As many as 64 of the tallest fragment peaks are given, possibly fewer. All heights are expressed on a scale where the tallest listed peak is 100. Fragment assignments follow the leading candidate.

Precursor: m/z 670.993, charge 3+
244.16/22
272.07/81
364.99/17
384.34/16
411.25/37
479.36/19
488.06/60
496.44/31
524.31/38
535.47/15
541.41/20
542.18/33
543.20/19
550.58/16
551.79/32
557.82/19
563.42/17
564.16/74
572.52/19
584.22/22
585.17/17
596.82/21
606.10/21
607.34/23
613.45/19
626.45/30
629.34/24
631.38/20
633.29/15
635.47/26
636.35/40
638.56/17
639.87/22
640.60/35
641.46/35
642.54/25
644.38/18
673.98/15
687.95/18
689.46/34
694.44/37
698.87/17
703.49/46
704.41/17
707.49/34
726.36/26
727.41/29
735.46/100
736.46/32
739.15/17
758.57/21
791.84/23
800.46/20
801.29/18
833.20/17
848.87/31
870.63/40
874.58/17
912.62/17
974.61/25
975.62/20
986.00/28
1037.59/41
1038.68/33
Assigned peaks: {"y2+": 272.07, "y8+": 974.61, "y8++": 488.06, "y9++": 551.79, "y10++": 633.29, "y12++": 735.46, "y13++": 791.84, "y14++": 848.87, "b5+": 542.18, "b6+": 689.46, "b9+": 1037.59, "b13++": 727.41, "b15++": 870.63, "b5-H2O+": 524.31, "b9+ iso1": 1038.68}
Peptide: EGELLFGYQPM[Oxidation]ATK[Carbamyl]DPR
Confidence in the match: 0.80
Precursor neutral mass: 2009.957 Da

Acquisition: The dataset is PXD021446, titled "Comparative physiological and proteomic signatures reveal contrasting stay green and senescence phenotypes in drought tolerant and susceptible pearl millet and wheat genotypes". Species in the dataset: Triticum aestivum and [Pennisetum] glaucum subsp. monodii. Enzyme used for proteolysis: trypsin. MS2 spectra: CID, acquired on LTQ Orbitrap Elite. Fragment m/z values are accurate only to about 0.5.